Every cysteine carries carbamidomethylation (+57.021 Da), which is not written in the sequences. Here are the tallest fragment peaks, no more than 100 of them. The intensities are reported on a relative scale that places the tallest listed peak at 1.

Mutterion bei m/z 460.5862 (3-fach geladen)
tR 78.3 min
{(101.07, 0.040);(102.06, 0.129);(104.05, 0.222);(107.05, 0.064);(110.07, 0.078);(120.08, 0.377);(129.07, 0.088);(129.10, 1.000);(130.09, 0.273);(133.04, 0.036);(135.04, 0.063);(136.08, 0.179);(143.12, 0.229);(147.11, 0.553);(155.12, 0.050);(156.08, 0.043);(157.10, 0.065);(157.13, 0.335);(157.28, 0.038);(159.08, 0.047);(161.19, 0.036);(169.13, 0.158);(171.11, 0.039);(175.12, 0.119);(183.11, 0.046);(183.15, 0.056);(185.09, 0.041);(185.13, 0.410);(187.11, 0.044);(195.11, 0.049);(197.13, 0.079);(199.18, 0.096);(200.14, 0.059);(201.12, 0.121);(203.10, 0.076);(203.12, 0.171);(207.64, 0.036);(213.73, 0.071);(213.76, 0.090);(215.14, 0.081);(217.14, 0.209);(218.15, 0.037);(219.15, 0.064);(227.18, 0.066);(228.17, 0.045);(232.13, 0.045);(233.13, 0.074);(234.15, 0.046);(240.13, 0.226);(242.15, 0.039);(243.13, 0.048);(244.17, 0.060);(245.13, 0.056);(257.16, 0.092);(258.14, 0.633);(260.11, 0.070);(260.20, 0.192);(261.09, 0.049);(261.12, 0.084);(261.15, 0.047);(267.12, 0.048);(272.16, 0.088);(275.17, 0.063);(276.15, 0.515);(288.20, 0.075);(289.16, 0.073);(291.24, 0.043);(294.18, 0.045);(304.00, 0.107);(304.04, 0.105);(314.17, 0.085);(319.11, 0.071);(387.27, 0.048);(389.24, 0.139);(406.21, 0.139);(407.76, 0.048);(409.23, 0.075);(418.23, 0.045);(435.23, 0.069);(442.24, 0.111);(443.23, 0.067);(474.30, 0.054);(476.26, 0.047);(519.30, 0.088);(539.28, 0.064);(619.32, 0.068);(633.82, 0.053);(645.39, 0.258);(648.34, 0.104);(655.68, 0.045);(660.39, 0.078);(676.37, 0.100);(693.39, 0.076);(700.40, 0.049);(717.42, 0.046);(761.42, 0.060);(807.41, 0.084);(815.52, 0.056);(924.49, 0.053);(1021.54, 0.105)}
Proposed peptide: MVKPYLELMQK
Chance of being right: 99%
Mods: none
Share of listed intensity explained: 34%
Backbone bonds with an ion: 8 of 10
Measured neutral mass: 1378.737 Da
Residues the ladder does not order: M1-K3
Peak identities: 147.11 y_1, 275.17 y_2, 406.21 y_3, 519.30 y_4, 648.34 y_5, 761.42 y_6, 924.49 y_7, 1021.54 y_8, 619.32 b_5, 129.10 y_1-H2O, 130.09 y_1-NH3, 257.16 y_2-H2O, 258.14 y_2-NH3, 203.12 a_2, 101.07 imm Q, 102.06 imm E, 104.05 imm M, 136.08 imm Y

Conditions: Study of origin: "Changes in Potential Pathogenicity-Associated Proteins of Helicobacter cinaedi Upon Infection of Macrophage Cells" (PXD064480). organism=Helicobacter cinaedi CCUG 18818 = ATCC BAA-847. Recorded for this sample: strain: ATCC BAA-847. Digestion protease: trypsin. What were the spectra measured on? Q Exactive HF.